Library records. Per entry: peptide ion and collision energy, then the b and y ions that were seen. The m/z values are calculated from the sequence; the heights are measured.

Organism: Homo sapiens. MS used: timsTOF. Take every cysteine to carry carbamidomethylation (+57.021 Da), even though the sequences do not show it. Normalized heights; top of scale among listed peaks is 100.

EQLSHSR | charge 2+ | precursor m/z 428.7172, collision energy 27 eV
262.151 41 y2
399.210 47 y3
486.242 64 y4
599.326 100 y5
682.315 49 b6
727.385 27 y6

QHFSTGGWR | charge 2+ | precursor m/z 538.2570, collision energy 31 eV
413.193 22 b3
418.220 41 y3
475.241 30 y4
576.289 38 y5
663.321 80 y6
810.389 100 y7

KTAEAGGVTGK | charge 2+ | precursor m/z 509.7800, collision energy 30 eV
305.182 62 y3
404.250 26 y4
461.272 63 y5
501.267 100 b5
518.293 32 y6
558.288 12 b6
589.330 39 y7
615.310 32 b7
714.378 56 b8
718.373 26 y8
789.410 84 y9
815.426 26 b9
872.447 21 b10
890.458 33 y10

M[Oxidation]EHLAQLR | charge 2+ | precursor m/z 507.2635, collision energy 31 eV
416.262 36 y3
487.299 100 y4
527.228 31 b4
598.265 46 b5
600.383 58 y5
726.324 40 b6
737.442 86 y6
866.484 31 y7

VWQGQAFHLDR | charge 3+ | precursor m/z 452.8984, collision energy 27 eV
270.648 54 y4++
286.155 38 b2
290.146 60 y2
379.701 48 y6++
403.230 31 y3
472.241 58 y8++
536.270 22 y9++
540.289 64 y4
629.310 54 y10++
670.331 13 b6
687.357 100 y5
758.394 54 y6
886.453 41 y7
943.474 73 y8
1071.533 25 y9

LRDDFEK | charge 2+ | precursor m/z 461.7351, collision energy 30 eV
270.192 5 b2
276.155 7 y2
385.219 7 b3
423.224 12 y3
500.246 100 b4
538.251 1 y4
647.315 29 b5
653.278 1 y5
776.357 36 b6
809.379 4 y6